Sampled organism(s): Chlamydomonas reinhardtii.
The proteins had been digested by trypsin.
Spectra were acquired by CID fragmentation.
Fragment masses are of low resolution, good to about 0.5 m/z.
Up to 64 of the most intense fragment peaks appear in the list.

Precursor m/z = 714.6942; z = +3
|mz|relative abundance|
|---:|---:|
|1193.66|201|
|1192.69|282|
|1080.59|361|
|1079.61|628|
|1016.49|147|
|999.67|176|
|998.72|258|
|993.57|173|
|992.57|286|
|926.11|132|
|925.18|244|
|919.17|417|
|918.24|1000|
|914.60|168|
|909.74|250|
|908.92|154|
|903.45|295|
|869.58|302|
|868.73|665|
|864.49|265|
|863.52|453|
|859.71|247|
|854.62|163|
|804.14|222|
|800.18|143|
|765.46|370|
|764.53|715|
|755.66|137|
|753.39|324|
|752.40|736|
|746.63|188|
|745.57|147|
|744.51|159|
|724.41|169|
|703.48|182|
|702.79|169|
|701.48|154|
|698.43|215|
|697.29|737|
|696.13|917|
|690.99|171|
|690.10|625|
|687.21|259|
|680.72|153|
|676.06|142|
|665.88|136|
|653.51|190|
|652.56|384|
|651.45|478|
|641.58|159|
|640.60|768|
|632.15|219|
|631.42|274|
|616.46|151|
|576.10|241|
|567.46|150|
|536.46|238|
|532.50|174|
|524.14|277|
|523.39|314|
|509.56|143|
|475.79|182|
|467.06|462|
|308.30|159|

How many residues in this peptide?
18 residues long.

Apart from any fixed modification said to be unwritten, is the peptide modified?
Yes. The peptide carries the following: carbamidomethylation on C2.

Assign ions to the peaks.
{"651.45": "y5", "863.52": "y7", "992.57": "y8", "1079.61": "y9", "1192.69": "y10", "696.13": "y12++", "800.18": "y14++", "918.24": "y16++", "752.40": "b6", "475.79": "b8++", "532.50": "b9++", "576.10": "b10++", "640.60": "b11++", "690.10": "b12++", "746.63": "b13++", "804.14": "b14++", "925.18": "b16++", "998.72": "b17++", "523.39": "b9-H2O++", "631.42": "b11-H2O++", "724.41": "a6", "308.30": "b5++ or b2", "536.46": "y4 or b14+++", "764.53": "y6 or y13++", "868.73": "y15++ or b15++", "753.39": "b6 isotope", "864.49": "y7 isotope", "993.57": "y8 isotope", "1080.59": "y9 isotope", "1193.66": "y10 isotope"}

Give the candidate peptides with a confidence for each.
FC[+57.0215]VHAHPTLSEVLDELFK
ID confidence: confident

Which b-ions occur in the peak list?
b6, b8, b9, b10, b11, b12, b13, b14, b16 and b17.